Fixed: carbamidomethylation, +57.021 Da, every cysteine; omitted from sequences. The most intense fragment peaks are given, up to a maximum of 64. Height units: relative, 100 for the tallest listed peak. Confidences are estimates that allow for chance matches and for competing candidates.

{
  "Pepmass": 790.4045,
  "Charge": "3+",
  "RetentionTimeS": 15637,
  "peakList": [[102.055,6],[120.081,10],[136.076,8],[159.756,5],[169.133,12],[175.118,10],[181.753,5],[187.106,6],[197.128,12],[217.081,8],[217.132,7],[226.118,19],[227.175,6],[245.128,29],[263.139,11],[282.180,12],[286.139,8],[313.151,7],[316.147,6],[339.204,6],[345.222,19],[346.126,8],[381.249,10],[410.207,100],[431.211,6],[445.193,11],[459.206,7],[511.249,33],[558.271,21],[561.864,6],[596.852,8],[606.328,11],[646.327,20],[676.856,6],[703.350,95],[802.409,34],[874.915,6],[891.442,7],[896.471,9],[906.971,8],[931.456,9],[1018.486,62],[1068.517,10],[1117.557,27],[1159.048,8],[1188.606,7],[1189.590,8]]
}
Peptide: VTEDLPQLGDLAVSEVGWDGLR - 99%
Modifications: none
Molecular formula: C104H165N27O36
Monoisotopic mass: 2368.1911 Da
Error: +0.3 ppm
Backbone bonds with an ion: 13 of 21
Neutral mass: 2368.192 Da
Residues the ladder does not order: V1-D4, P6-L8, G9-D10, W18-D19, G20-L21
What each peak is:
mz,ion
175.12,y(1)
345.22,y(3)
646.33,y(5)
703.35,y(6)
802.41,y(7)
931.46,y(8)
1018.49,y(9)
1117.56,y(10)
1188.61,y(11)
445.19,b(4)
558.27,b(5)
896.47,b(8)
1068.52,b(10)
187.11,internal VS
217.08,internal SE
226.12,internal PQ
286.14,internal LGD
316.15,internal VSE
346.13,internal TED
459.21,internal TEDL
511.25,internal PQLGD
102.06,imm. E

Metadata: The sample under study is from Homo sapiens. Sample conditions: fraction: 08. The data were collected using HCD fragmentation.